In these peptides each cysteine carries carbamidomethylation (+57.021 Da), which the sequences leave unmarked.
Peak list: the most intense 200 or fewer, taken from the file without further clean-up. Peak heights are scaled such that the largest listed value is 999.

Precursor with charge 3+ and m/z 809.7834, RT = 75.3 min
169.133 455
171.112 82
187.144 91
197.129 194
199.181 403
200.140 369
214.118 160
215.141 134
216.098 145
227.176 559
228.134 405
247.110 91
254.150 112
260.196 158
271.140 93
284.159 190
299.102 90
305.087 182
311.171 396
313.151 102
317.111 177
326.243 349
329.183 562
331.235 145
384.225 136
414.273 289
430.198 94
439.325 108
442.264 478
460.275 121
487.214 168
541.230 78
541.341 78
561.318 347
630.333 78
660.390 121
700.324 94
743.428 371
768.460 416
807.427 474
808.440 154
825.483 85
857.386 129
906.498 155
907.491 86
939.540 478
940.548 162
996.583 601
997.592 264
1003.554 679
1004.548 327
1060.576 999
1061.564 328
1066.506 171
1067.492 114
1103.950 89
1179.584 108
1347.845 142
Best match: LTNIINVGIGGSDLGPVM[Oxidation]VTEALK
Reliability: 0.99
Other contenders: none
Formula: C106H183N27O35S | Calculated monoisotopic mass: 2426.3091 Da | Error: +7.9 ppm | Share of listed intensity explained: 65% | Bonds covered: 14 of 23 | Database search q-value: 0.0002 | Organism: Sordaria macrospora | Observed mass: 2426.328 Da
Peak assignments: 260.196 -> y2+; 331.235 -> y3+; 460.275 -> y4+; 561.318 -> y5+; 660.390 -> y6+; 807.427 -> y7+; 906.498 -> y8+; 1003.554 -> y9+; 1060.576 -> y10+; 215.141 -> b2+; 329.183 -> b3+; 442.264 -> b4+; 768.460 -> b7+; 825.483 -> b8+; 743.428 -> y7-CH4SO+; 197.129 -> b2-H2O+; 311.171 -> b3-H2O+; 187.144 -> a2+; 414.273 -> a4+; 171.112 -> internal-GI; 199.181 -> internal-II-CO; 200.140 -> internal-NI-CO; 214.118 -> internal-NV; 216.098 -> internal-TN; 227.176 -> internal-II; 228.134 -> internal-NI; 247.110 -> internal-VM[Oxidation]; 254.150 -> internal-GPV; 271.140 -> internal-NVG; 317.111 -> internal-GGSD; 384.225 -> internal-INVG; 1004.548 -> y9+ isotope

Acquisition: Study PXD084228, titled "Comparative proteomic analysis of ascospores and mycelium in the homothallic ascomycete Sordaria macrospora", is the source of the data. Species sampled: Sordaria macrospora. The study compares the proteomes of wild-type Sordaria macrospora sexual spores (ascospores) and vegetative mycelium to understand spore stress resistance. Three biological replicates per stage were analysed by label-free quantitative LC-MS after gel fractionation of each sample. Conditions of this sample: genotype: wild type; medium: SWG medium. The peptides come from proteins digested with trypsin. Instrument: Q Exactive HF, HCD.